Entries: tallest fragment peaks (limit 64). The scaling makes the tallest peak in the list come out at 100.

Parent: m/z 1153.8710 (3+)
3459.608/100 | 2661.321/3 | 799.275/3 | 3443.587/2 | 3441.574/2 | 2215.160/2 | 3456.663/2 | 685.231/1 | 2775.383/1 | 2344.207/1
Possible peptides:
1. C[Cysteinyl]FSIDNPGYEPEVVAVHPGGDTVAIGGVDGNVR, probability 35%
Precursor neutral mass: 3458.591 Da
Assigned peaks: b5 = 685.231; b6 = 799.275; y23 = 2215.160; y24 = 2344.207; y27 = 2661.321; y28 = 2775.383; prec = 3459.608

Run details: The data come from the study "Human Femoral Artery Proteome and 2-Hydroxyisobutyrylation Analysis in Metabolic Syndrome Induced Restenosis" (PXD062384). Derived from Homo sapiens. The sample was digested using trypsin. Tandem mass spectra were obtained on timsTOF Pro. The software merged each recognised isotope cluster into one peak at charge 1.